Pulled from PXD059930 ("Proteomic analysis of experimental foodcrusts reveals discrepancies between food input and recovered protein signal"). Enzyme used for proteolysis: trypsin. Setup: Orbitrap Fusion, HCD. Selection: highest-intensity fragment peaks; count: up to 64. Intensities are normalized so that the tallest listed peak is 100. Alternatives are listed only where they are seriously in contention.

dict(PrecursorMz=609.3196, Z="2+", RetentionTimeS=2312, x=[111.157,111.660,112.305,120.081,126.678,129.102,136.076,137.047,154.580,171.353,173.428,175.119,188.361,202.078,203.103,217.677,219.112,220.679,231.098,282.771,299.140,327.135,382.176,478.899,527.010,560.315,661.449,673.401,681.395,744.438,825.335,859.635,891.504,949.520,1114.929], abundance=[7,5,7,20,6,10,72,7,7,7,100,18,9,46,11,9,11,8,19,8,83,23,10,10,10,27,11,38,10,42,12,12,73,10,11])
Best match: YYFALANTVR, very high, 99%
Mods: none; Formula: C58H84N14O15; Monoisotopic mass: 1216.6241 Da; Share of listed intensity explained: 54%; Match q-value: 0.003; Precursor neutral mass: 1216.625 Da; Order not shown by the fragments: A6-V9
Peaks accounted for: 299.140 -> a2, 891.504 -> y8, 136.076 -> imm Y, 744.438 -> y7, 673.401 -> y6, 560.315 -> y5, 327.135 -> b2, 120.081 -> imm F, 175.119 -> y1, 219.112 -> int(FA), 382.176 -> int(YFA)